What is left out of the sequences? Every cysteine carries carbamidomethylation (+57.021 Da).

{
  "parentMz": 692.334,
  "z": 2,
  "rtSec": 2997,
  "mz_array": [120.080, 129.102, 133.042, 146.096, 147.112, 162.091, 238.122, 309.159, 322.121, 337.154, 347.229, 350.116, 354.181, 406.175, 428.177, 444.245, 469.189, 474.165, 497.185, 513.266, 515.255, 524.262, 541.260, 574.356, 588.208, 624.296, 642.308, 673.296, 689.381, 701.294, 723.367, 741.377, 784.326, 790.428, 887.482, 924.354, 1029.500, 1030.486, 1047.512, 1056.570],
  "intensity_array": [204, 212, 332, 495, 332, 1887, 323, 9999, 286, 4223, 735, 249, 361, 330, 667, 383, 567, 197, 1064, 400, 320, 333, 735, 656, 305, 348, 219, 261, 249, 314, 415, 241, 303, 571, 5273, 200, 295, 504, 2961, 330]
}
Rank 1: (+26.02)-FYCPTDNITVK (confidence 0.70)
Measured neutral mass: 1382.653 Da
Peaks accounted for:
- y1, 147.11
- y3, 347.23
- y5, 574.36
- y6, 689.38
- y7, 790.43
- y8, 887.48
- y8++, 444.25
- y9, 1047.51
- y9++, 524.26
- b2, 337.15
- b3, 497.19
- b7, 924.35
- y1-H2O, 129.10
- y9-H2O, 1029.50
- y9-NH3, 1030.49
- y9-H2O++, 515.26
- a1, 146.10
- a2, 309.16
- a3, 469.19
- internal PTDN, 428.18
- internal CPTD, 474.17
- internal PTDNI, 541.26
- internal PTDNIT, 642.31
- imm(F), 120.08
- imm(C(cam)), 133.04

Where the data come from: The sample analysed here came from Prevotella intermedia ATCC 25611 = DSM 20706. Conditions of this sample: strain: ATCC 25611. The peptides come from proteins digested with trypsin. Instrument: Orbitrap Fusion Lumos.